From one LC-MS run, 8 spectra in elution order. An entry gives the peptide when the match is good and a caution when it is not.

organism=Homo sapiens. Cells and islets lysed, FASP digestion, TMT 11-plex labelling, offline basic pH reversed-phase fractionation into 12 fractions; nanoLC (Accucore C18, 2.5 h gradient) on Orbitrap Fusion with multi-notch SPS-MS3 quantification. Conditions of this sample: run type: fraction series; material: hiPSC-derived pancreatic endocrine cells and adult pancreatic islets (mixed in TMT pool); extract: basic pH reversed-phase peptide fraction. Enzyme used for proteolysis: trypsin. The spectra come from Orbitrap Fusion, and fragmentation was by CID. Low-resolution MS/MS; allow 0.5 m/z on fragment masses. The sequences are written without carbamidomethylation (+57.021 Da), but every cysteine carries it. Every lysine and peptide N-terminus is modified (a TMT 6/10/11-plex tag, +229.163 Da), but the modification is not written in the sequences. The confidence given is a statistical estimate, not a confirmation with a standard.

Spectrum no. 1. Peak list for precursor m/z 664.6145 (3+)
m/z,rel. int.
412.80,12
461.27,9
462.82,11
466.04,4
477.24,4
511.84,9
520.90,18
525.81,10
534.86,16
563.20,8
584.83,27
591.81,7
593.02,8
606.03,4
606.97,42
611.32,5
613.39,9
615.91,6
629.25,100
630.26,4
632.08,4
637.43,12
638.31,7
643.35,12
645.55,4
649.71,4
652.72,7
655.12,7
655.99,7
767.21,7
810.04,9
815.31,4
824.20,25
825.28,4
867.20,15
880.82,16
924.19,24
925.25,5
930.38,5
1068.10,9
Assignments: 584.83 = y11++ | 824.20 = b6 | 924.19 = y9 | 880.82 = b15++ | 534.86 = b8++ | 867.20 = y8 | 462.82 = y9++ | 525.81 = b8-H2O++ | 810.04 = y7 | 461.27 = b7++ | 613.39 = y12++ | 563.20 = b9++ | 767.21 = b5 | 591.81 = b10++ | 925.25 = y9 isotope | 611.32 = b11-H2O++ | 825.28 = b6 isotope | 606.03 = y5 | 815.31 = b14++ | 477.24 = y4
Leading candidate: MGGM(diox)EGPFGGGM(ox)ENMGR (0.45); alternatively M(diox)GGMEGPFGGGM(ox)ENMGR (0.40)
The fragments leave the site open.

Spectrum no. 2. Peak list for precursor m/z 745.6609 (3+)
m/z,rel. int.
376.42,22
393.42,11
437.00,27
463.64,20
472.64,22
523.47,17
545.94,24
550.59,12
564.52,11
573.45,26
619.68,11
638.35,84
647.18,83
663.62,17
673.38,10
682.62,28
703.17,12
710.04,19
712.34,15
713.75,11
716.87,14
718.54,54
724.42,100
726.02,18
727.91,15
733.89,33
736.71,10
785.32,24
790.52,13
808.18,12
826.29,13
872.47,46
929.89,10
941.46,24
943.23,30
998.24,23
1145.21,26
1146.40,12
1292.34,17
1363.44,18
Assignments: 647.18 = b8++ | 872.47 = y5 | 943.23 = y6 | 682.62 = b9++ | 573.45 = b7++ | 941.46 = b5 | 545.94 = y7++ | 785.32 = y4 | 998.24 = b6 | 376.42 = y1 | 1363.44 = b9 | 726.02 = b10++ | 1292.34 = b8 | 716.87 = b10-H2O++ | 826.29 = b4 | 808.18 = b4-H2O | 619.68 = y8++ | 393.42 = y4++ | 673.38 = b9-H2O++
Leading candidate: CLCYDGFM(ox)ASMDM(diox)K (0.50); alternatively CLCYDGFM(ox)ASM(diox)DMK (0.35)
The fragments leave the site open.

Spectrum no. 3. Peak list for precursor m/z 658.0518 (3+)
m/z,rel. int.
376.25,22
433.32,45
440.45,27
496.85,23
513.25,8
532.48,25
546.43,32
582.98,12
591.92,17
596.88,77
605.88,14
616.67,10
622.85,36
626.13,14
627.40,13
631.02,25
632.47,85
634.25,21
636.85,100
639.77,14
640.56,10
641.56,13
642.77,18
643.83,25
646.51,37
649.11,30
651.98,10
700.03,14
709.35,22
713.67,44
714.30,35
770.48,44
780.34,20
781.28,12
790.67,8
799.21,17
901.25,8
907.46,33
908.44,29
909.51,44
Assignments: 632.47 = b7++ | 596.88 = b6++ | 433.32 = y2 | 713.67 = b8++ | 909.51 = y6 | 770.48 = b9++ | 546.43 = y3 | 440.45 = b3++ | 532.48 = b5++ | 496.85 = b4++ | 709.35 = y4 | 376.25 = y1 | 780.34 = y5 | 799.21 = b10++ | 781.28 = y5 isotope | 790.67 = y10++
Leading candidate: M(diox)KEIAEAYLGK (0.90)
Modified residues: dioxidation on M1
Cleavages seen: 9 of 10

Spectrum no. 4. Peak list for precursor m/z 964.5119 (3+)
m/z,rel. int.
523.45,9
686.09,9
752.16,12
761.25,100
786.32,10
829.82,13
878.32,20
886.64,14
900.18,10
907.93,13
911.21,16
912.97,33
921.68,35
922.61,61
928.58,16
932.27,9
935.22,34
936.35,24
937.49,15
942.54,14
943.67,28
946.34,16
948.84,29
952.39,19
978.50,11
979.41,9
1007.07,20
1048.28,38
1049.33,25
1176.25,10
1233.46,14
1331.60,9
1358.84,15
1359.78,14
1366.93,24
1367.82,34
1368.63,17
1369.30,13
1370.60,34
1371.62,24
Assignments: 761.25 = b9++ | 1048.28 = y7 or b7 | 921.68 = y13++ or b13++ | 1370.60 = y11 | 935.22 = y6 | 912.97 = b13-H2O++ or y13-H2O++ | 1371.62 = y11 isotope | 936.35 = y6 isotope | 1007.07 = b15++ | 878.32 = y5 | 886.64 = b12++ | 1233.46 = y10 | 829.82 = b10++ | 978.50 = b14++ | 1176.25 = y9 or b18-NH3++ | 786.32 = b5 | 686.09 = y11++
Leading candidate: ASFNHFDKDHGGALGPEEFK with an M+1 precursor (0.99)
Modified residues: only the fixed ones
Cleavages seen: 6 of 19

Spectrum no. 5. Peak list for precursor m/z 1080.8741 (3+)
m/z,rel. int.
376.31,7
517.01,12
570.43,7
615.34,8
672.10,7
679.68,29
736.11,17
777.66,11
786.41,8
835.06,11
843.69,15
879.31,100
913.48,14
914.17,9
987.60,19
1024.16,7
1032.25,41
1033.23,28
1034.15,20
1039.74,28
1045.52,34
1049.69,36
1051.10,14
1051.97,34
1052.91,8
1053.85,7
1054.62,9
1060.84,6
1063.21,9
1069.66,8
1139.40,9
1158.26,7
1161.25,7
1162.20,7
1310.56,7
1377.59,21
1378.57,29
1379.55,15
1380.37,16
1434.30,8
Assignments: -
Leading candidate: not identified

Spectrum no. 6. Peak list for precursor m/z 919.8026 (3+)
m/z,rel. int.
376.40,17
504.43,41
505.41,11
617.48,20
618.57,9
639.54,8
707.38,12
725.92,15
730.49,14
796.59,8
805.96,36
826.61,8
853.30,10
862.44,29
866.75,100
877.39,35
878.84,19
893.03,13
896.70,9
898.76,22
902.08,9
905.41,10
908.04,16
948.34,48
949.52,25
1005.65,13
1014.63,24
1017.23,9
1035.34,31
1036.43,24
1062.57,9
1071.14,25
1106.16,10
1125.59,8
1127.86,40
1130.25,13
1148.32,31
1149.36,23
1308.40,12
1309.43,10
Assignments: 948.34 = y6 | 504.43 = y2 | 1127.86 = b21++ | 877.39 = y5 | 1035.34 = y7 | 1071.14 = b20++ | 1014.63 = b19++ | 617.48 = y3 | 376.40 = y1 | 730.49 = y4 | 1005.65 = b19-H2O++ | 505.41 = y2 isotope | 905.41 = b17++ or y16++ | 618.57 = y3 isotope | 639.54 = y11++ | 826.61 = b15++
Leading candidate: Q(deam)GEYGLASICNGGGGASAM(ox)LIQK (0.30); alternatively QGEYGLASICN(deam)GGGGASAM(ox)LIQK (0.15)
The fragments leave the site open.

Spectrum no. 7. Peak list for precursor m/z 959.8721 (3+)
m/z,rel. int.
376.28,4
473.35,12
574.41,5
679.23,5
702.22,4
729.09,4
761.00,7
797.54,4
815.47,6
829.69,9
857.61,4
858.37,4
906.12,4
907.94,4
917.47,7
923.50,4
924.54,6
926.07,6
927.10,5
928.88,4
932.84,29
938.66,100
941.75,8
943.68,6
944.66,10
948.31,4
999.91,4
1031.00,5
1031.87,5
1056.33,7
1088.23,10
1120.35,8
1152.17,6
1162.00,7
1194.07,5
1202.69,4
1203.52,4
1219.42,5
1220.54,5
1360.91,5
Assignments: 473.35 = y2 | 944.66 = y6-H2O | 1088.23 = b15++ | 829.69 = b10++ | 761.00 = b9++ | 815.47 = y5 | 1152.17 = b16++ | 574.41 = y3 | 679.23 = y10++ | 797.54 = y5-H2O | 376.28 = y1
Leading candidate: LKGEMM(ox)DLQHGSLFLQTPK with an M+1 precursor (0.50); alternatively LKGEM(ox)MDLQHGSLFLQTPK with an M+1 precursor (0.40)
The fragments leave the site open.

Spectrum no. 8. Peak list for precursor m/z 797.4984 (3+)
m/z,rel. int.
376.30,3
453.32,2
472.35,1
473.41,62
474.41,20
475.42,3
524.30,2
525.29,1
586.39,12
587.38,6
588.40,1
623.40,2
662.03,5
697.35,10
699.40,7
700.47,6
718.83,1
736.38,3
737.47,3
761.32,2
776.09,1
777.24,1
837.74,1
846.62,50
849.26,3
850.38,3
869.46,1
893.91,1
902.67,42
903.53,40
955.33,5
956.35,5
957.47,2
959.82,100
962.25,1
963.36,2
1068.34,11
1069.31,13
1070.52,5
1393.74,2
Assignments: 959.82 = b17++ | 473.41 = y2 | 846.62 = b15++ | 902.67 = b16++ | 474.41 = y2 isotope | 586.39 = y3 | 1068.34 = b9 | 697.35 = b12++ | 699.40 = y4 | 662.03 = y10++ | 955.33 = b8 | 376.30 = y1 | 761.32 = b13++ | 1393.74 = b12
Leading candidate: VTIAQGGVLPN(deam)IQAVLLPK (0.80)